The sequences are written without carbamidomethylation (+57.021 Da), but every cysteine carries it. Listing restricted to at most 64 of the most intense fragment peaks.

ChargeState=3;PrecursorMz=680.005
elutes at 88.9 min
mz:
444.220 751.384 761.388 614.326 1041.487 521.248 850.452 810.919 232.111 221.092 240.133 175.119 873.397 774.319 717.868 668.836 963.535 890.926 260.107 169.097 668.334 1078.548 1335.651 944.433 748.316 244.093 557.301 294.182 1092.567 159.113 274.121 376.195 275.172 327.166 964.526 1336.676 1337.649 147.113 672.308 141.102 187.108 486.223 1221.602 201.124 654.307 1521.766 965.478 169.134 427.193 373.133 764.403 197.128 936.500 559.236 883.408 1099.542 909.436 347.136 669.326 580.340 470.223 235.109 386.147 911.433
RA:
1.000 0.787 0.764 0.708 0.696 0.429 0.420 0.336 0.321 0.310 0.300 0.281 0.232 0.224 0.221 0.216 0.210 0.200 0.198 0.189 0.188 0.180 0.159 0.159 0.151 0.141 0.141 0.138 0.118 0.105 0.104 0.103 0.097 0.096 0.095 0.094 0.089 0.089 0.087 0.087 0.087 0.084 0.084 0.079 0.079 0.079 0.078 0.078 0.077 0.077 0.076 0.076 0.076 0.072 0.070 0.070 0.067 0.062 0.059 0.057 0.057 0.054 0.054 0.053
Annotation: {"175.119": "y1 +R", "444.220": "y4 +PGD", "557.301": "y5 +I", "614.326": "y6 +G", "751.384": "y7 +H", "376.195": "y7++", "850.452": "y8 +V", "963.535": "y9 +L", "1092.567": "y10 +E", "1221.602": "y11 +E", "1335.651": "y12 +N", "668.334": "y12++", "717.868": "y13++ +V", "1521.766": "y14 +S", "761.388": "y14++", "810.919": "y15++ +V", "890.926": "y16++ +C", "427.193": "y4-NH3", "240.133": "b3-H2O", "159.113": "int(VS-CO)", "169.097": "int(VS-H2O)", "187.108": "int(VS)", "201.124": "int(SI)", "232.111": "int(CV-CO)", "244.093": "int(NE)", "260.107": "int(CV)", "274.121": "int(IC)", "347.136": "int(CVS)", "373.133": "int(NEE)", "668.836": "y12++ iso1"}
Call: GSICVSVNEELVHGIPGDR
How sure: 99%
Other possibilities: none found
Modifications: only the fixed ones | From protein: Methionine aminopeptidase (map, A0ABM5M3L0) | Organism: Bacillus atrophaeus | Measured neutral mass: 2036.993 Da | Order taken from the database: G1-I3, P16-D18

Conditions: Biological source: Bacillus atrophaeus ATCC 9372. Sample details: strain: ATCC 9372; material: spores; extract: SDS-PAGE single band, trypsin digest. Protease for the digest: trypsin. Tandem mass spectra were obtained on Q Exactive HF.